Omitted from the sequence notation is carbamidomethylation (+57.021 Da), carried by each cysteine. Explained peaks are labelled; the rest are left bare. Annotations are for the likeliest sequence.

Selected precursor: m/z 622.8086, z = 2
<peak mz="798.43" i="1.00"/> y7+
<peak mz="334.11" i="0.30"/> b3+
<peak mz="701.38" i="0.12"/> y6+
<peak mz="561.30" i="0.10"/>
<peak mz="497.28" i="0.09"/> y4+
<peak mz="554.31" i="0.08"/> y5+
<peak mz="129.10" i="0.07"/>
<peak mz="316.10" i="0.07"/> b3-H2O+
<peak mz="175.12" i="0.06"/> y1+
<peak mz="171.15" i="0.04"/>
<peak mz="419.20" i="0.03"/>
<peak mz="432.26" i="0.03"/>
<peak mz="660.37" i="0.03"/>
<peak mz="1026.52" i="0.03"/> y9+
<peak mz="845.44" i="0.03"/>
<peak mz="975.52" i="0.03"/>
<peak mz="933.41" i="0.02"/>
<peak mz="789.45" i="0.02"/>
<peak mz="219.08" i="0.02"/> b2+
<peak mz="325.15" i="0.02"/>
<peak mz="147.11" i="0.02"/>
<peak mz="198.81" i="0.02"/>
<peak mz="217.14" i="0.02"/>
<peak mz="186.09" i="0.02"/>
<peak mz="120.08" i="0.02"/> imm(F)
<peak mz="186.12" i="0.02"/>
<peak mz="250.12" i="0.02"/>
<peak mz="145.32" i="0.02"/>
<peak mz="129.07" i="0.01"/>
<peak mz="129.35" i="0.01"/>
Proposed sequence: MSDLPFGPPQR
Assignment confidence: 0.99
Not ruled out: none
Mods: none | Calculated monoisotopic mass: 1243.6019 Da | Error: +0.6 ppm | Matched intensity: 75% | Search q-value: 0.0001 | Protein's organism: Trichoplusia ni | Precursor neutral mass: 1243.603 Da

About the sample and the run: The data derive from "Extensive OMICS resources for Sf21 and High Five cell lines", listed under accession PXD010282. The study's record names Spodoptera frugiperda and Trichoplusia ni. Experimental condition: strain: High Five; material: cells; extract: tryptic peptides, high pH reversed-phase prefractionated; method: MaxQuant Andromeda peak list, HCD FTMS. The enzyme used for digestion was trypsin. Fragment peaks have been charge-reduced to 1+ wherever their charge could be determined.